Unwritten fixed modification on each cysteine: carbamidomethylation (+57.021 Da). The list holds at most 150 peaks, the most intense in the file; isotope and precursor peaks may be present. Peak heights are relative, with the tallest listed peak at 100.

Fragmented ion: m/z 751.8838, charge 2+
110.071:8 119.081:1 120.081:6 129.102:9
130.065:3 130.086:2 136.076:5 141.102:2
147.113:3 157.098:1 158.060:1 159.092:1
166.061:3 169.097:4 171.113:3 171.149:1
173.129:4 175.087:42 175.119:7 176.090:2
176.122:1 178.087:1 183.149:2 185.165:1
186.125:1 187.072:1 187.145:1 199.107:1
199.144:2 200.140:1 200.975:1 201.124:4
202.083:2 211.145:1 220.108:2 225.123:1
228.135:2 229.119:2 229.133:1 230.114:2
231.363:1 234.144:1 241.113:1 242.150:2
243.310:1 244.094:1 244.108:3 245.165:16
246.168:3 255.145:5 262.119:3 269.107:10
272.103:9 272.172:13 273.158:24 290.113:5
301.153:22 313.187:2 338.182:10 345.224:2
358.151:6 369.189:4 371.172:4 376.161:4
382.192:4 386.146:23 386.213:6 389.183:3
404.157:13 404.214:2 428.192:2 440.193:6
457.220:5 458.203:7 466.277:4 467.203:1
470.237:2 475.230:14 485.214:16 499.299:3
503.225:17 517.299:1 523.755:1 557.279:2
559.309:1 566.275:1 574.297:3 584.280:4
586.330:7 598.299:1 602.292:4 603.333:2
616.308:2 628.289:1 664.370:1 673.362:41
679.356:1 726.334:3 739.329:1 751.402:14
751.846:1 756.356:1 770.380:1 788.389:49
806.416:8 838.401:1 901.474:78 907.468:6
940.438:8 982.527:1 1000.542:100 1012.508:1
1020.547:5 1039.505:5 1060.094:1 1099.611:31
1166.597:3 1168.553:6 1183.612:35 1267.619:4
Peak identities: 175.12 [y1]; 272.17 [y2]; 386.21 [y3]; 499.30 [y4]; 586.33 [y5]; 673.36 [y6]; 788.39 [y7]; 901.47 [y8]; 1000.54 [y9]; 1099.61 [y10]; 202.08 [b3]; 404.16 [b4]; 503.23 [b5]; 602.29 [b6]; 255.15 [y2-NH3]; 369.19 [y3-NH3]; 770.38 [y7-H2O]; 982.53 [y9-H2O]; 386.15 [b4-H2O]; 485.21 [b5-H2O]; 584.28 [b6-H2O]; 376.16 [a4]; 475.23 [a5]; 574.30 [a6]; 171.15 [int VV-CO]; 173.13 [int SI-CO]; 199.14 [int VV]; 200.14 [int IN-CO]; 201.12 [int SI]; 228.14 [int IN]; 229.12 [int ID]; 262.12 [int SW[+15.9949]-CO]; 272.10 [int SW[+15.9949]-H2O]; 290.11 [int SW[+15.9949]]; 371.17 [int SW[+15.9949]V-H2O]; 389.18 [int SW[+15.9949]V]; 159.09 [imm(W)]; 176.12 [y1 M+1]
Putative peptide: GGSW[+15.9949]VVIDSSINPR (probable)
Modified residues: oxidation on W4 | Calculated mass: 1501.7525 Da | Precursor mass error: +0.4 ppm | Residues whose order the peaks leave open: G1-S3

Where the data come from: Species of origin: Homo sapiens. Sample conditions: strain: HEK293T; material: cell lysate pulldown; extract: neutravidin affinity pulldown. Peptides were produced with trypsin as the protease. Analysis was carried out on Orbitrap Exploris 480. Note that fragments of known charge are reported as if singly charged.